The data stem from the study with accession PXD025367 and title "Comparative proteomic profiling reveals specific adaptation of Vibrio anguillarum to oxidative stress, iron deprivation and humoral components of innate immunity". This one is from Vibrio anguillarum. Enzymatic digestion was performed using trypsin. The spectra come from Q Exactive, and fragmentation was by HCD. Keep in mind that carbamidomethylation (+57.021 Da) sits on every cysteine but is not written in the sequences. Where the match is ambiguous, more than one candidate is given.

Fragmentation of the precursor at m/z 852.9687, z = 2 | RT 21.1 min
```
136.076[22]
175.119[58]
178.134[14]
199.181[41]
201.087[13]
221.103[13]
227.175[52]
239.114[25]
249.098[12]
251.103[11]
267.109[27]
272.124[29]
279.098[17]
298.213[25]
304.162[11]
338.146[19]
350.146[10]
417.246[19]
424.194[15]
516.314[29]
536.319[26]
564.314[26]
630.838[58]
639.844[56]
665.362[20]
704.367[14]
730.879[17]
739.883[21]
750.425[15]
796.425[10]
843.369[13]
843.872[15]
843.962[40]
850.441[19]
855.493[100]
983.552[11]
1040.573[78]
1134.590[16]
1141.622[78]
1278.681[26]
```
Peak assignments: 175.119 (y1 +R), 304.162 (y2 +E), 417.246 (y3 +I), 516.314 (y4 +V), 855.493 (y7 +PLE), 983.552 (y8 +Q), 1040.573 (y9 +G), 1141.622 (y10 +T), 1278.681 (y11 +H), 639.844 (y11²⁺), 704.367 (y12²⁺ +E), 739.883 (y13²⁺ +A), 796.425 (y14²⁺ +L), 227.175 (b2 +LL), 298.213 (b3 +A), 564.314 (b5 +EH), 665.362 (b6 +T), 850.441 (b8 +GQ), 630.838 (y11-H2O²⁺), 730.879 (y13-H2O²⁺), 199.181 (a2), 536.319 (a5), 843.962 (p-H2O²⁺), 201.087 (AE internal), 221.103 (HT-H2O internal), 239.114 (HT internal), 249.098 (EH-H2O internal), 267.109 (EH internal), 338.146 (AEH internal), 424.194 (HTGQ internal)
Plausible peptides:
1) LLAEHTGQPLEVIER | confident
Modified residues: none
Share of listed intensity explained: 86%
Taxon: Vibrio anguillarum
Precursor neutral mass: 1703.923 Da
Residues the ladder does not order: P9-E11